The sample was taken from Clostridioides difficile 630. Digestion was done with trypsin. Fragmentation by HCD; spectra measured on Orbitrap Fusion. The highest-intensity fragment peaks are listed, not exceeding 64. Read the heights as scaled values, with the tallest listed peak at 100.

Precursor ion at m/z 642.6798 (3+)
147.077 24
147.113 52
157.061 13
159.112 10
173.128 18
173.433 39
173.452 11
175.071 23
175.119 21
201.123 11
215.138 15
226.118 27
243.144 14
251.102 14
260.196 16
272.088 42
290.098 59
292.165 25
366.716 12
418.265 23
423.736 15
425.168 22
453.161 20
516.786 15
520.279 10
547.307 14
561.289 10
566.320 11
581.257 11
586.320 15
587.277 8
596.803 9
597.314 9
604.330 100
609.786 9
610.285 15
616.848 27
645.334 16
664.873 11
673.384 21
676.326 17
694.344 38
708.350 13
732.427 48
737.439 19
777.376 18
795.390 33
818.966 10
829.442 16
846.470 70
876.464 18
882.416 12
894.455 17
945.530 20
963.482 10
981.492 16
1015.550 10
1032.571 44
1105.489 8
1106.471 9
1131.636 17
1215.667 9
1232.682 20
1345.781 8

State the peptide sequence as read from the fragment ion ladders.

Precursor at m/z 642.6798 and 3+, hence neutral mass 1925.018 Da.

y ions in order from the C-terminus, measured from water plus a proton (19.018):
y1 147.113: +128.095 = K
y2 260.196: +113.083 = L/I
y4 418.265: +158.069 = a gap that could be A + S, or G + T
y5 547.307: +129.042 = E
y6 604.330: +57.023 = G
y7 732.427: +128.097 = K
y8 846.470: +114.043 = N
y9 945.530: +99.060 = V
y10 1032.571: +87.041 = S
y11 1131.636: +99.065 = V
y12 1232.682: +101.046 = T
y13 1345.781: +113.099 = L/I
From the final y ion to the whole peptide (MH+): 580.24 = an unassigned stretch

b series, reading in from the N-terminus, initial value a proton (1.007):
b2 175.071: +174.064 = a gap that could be A + C, or S + S
b3 290.098: +115.027 = D
b4 453.161: +163.063 = Y
b5 581.257: +128.096 = K
b6 694.344: +113.087 = L/I
b7 795.390: +101.046 = T
b8 894.455: +99.065 = V
b9 981.492: +87.037 = S

Putting the steps together: {174.064}DYKLTVSVNKGE{158.069}LK. This is not a full sequence. Any L could be I.

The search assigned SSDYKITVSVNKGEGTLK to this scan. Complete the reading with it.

The gap of 174.064 is SS, calculated 174.064.
The gap of 158.069 is GT, calculated 158.069.
Peptide mass: 1925.011 Da (calculated).

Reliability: very strong
Fragment matches: y1 147.113, y2 260.196, y4 418.265, y5 547.307, y6 604.330, y7 732.427, y7++ 366.716, y8 846.470, y8++ 423.736, y9 945.530, y10 1032.571, y10++ 516.786, y11 1131.636, y11++ 566.320, y12 1232.682, y12++ 616.848, y13 1345.781, y13++ 673.384, y14++ 737.439, y15++ 818.966, y16++ 876.464, b2 175.071, b3 290.098, b4 453.161, b5 581.257, b6 694.344, b7 795.390, b8 894.455, b9 981.492, y4-NH3++ 201.123, y6-H2O 586.320, y8-NH3 829.442, y10-NH3 1015.550, y12-NH3 1215.667, y13-NH3++ 664.873, b2-H2O 157.061, b3-H2O 272.088, b6-H2O 676.326, b7-H2O 777.376, b9-H2O 963.482, a2 147.077, a4 425.168, int. IT 215.138, int. NK 243.144, int. YK 292.165, int. DYKI 520.279